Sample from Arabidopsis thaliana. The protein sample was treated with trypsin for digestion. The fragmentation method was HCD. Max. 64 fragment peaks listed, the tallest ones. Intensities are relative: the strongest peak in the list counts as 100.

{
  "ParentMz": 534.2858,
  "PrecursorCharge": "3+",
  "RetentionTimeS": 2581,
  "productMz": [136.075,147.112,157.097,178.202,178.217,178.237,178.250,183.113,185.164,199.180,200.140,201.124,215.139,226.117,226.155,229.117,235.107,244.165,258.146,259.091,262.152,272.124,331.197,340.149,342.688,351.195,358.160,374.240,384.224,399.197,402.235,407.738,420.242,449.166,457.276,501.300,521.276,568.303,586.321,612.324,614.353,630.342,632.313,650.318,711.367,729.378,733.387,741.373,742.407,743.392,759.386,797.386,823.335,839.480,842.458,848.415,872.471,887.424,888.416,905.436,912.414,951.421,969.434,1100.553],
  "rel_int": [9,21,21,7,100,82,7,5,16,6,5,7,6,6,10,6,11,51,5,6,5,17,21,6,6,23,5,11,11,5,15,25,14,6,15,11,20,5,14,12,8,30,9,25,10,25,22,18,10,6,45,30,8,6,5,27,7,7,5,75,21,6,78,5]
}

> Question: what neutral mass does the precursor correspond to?
Evaluating 3 × (m/z − 1.00728) gives 1599.836 Da.

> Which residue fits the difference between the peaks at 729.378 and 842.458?
Peak-to-peak difference 113.080; matches leucine or isoleucine (L/I), residue mass 113.084.

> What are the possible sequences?
DKKEEVIEEVASPK (prob. 0.99)

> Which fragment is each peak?
147.112 y(1); 157.097 y(3)-H2O++; 226.117 b(2)-H2O; 226.155 y(2)-H2O; 244.165 y(2); 258.146 int VAS; 331.197 y(3); 340.149 int EEV-H2O; 358.160 int EEV; 384.224 y(4)-H2O; 402.235 y(4); 501.300 y(5); 630.342 y(6); 711.367 b(6)-H2O; 729.378 b(6); 741.373 y(7)-H2O; 759.386 y(7); 842.458 b(7); 872.471 y(8); 1100.553 b(9)

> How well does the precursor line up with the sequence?
The expected m/z is 534.2858, making the error 0.0 ppm.